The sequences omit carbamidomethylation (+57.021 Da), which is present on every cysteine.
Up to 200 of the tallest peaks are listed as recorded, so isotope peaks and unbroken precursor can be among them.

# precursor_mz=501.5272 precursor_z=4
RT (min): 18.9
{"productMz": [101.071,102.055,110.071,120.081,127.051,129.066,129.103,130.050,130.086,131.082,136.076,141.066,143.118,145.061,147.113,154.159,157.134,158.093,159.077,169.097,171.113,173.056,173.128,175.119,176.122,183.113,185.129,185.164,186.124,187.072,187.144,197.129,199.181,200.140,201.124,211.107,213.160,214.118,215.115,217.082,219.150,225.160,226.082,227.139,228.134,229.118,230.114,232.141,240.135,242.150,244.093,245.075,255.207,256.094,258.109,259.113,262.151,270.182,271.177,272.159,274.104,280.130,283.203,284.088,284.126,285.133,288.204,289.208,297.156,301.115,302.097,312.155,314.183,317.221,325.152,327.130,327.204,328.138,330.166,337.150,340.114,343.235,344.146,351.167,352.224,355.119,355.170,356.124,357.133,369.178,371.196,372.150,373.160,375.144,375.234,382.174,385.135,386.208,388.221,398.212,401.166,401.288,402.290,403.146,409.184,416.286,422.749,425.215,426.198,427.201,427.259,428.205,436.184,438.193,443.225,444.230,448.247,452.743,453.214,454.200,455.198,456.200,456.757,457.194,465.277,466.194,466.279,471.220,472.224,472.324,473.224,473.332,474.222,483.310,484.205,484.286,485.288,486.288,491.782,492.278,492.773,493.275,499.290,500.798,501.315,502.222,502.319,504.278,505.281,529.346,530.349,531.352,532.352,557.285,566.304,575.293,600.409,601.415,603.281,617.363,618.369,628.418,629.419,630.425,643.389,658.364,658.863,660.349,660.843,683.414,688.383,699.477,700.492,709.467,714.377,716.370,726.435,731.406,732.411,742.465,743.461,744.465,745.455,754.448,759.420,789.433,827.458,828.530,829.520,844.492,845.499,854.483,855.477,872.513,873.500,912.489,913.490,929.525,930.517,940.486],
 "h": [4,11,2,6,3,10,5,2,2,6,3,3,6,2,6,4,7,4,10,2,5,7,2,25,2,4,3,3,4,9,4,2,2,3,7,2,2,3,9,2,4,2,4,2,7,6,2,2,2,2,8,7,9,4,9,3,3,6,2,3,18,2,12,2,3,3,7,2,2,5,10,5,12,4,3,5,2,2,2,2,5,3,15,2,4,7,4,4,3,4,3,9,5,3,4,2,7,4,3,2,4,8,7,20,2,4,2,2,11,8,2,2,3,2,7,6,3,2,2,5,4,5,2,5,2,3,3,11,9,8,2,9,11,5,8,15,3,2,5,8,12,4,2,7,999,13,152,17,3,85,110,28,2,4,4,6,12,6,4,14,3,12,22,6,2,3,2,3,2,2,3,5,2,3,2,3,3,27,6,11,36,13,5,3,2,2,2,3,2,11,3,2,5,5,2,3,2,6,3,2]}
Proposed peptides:
* RSMVTIALNEGTLHHPVK	probable, 90%
Molecular formula: C87H147N27O25S
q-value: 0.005
Protein's organism: Vibrio cholerae
Fragment matches: 102.055 (immonium E) | 110.071 (immonium H) | 129.103 (y1-H2O) | 130.086 (y1-NH3) | 147.113 (y1) | 229.118 (b4-NH3²⁺) | 232.141 (y4-NH3²⁺) | 343.235 (y3) | 557.285 (b5-H2O) | 566.304 (y10²⁺) | 575.293 (b5) | 617.363 (y5) | 618.369 (y5+i) | 658.364 (y12²⁺) | 658.863 (y12²⁺+i) | 688.383 (b6) | 759.420 (b7) | 854.483 (b8-H2O) | 855.477 (b8-NH3) | 872.513 (b8)
Probably co-isolated: AGENVGALLR, 2+, precursor 500.28. Ions: 129.066 (b2) | 175.119 (y1) | 258.109 (b3) | 288.204 (y2) | 401.288 (y3) | 471.220 (b5) | 472.324 (y4) | 529.346 (y5) | 628.418 (y6) | 742.465 (y7)

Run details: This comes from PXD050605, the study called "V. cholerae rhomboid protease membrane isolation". Taxon: Vibrio cholerae O1 biovar El Tor str. N16961. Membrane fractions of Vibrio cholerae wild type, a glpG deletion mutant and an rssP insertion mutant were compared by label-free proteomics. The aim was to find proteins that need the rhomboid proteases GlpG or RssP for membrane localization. The sample: strain: N16961; material: membrane fraction; fraction: gel band 10. Digested with trypsin. The mass spectrometer used for acquisition was Orbitrap Fusion Lumos.